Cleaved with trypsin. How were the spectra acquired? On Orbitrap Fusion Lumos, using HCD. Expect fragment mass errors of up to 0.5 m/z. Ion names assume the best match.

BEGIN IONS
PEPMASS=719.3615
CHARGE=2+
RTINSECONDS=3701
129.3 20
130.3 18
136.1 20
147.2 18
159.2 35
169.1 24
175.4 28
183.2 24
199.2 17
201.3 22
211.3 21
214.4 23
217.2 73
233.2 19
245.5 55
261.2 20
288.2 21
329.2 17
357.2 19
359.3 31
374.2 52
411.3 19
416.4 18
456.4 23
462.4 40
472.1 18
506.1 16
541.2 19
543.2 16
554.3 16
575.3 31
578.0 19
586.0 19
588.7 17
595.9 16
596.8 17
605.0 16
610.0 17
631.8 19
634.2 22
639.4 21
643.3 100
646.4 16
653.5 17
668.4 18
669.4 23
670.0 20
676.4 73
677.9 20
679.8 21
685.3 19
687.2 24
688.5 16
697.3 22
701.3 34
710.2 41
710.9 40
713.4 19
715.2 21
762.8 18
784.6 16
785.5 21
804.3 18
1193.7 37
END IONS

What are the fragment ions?
y1 (175.4), a2 (217.2), b2 (245.5), y2 (288.2), b3 (374.2), y4 (462.4), y5 (575.3), b5 (634.2), y6 (676.4), p-H2O^2+ (710.2), y7 (804.3), y10 (1193.7)

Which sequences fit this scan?
LMEMEQTLSSLR
Confidence: 0.99
Competing matches: none found

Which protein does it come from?
ABC-type organic anion transporter ABCA8B (Abca8b, Q8K440, Mus musculus), residues 817 to 828.

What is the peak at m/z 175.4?
m/z 175.4 corresponds to y1, i.e. the last residue (R), charge 1+.

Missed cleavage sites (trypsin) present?
It has none.

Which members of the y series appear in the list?
y1, y2, y4, y5, y6, y7 and y10.